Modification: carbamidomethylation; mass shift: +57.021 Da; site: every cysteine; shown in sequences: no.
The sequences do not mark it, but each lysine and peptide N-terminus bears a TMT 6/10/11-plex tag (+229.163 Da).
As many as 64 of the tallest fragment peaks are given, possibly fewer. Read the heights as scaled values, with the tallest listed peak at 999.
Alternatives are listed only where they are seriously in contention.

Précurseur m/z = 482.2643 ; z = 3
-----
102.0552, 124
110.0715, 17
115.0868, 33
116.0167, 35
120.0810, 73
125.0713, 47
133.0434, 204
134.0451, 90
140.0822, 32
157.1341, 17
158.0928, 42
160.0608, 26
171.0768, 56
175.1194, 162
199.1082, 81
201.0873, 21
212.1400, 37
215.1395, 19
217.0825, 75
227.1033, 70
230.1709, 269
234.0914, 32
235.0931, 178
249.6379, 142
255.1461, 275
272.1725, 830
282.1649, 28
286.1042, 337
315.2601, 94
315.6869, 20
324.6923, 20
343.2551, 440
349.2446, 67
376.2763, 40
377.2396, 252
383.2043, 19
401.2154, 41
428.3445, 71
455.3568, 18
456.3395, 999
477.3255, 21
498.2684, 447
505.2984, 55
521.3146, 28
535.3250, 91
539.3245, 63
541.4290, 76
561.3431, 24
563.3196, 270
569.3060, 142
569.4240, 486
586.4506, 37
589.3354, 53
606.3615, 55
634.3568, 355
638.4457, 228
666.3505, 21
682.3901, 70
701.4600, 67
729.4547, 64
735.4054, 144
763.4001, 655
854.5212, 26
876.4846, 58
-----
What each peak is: immonium E (102.06) | immonium F (120.08) | y1-NH3 (158.09) | y1 (175.12) | internal-PE-CO (199.11) | internal-AE (201.09) | internal-PE (227.10) | tag ion (230.17) | y4²⁺ (249.64) | y2-NH3 (255.15) | y2 (272.17) | a1 (349.24) | b1 (377.24) | y3-H2O (383.20) | y3 (401.22) | y4 (498.27) | a2 (535.33) | b2 (563.32) | y5 (569.31) | a3 (606.36) | b3 (634.36) | y6 (682.39) | a4 (735.41) | b4 (763.40) | b5 (876.48)
Leading candidate: FWAELAPEPR
Probability correct: 99%
Intensity explained: 53% | Backbone bonds with an ion: 9 of 9 | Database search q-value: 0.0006 | Protein match: UDP-N-acetylhexosamine pyrophosphorylase-like protein 1 (UAP1L1, Q3KQV9) | Protein's organism: Homo sapiens

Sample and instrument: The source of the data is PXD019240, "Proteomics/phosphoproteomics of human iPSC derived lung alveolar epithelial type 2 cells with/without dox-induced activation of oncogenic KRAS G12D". The origin of the sample is Homo sapiens. Recorded for this sample: strain: iPSC line with NKX2-1 GFP and SFTPC tdTomato reporters; material: iPSC-derived alveolar epithelial type 2 cells; genotype: doxycycline-inducible KRAS G12D in AAVS1; extract: whole proteome; tmt mix: doxycycline vs vehicle. Peptides were generated by digestion with trypsin. The spectra were recorded on Q Exactive HF-X. Peaks come from MaxQuant's processed lists, in which most multiply charged fragments are given as 1+.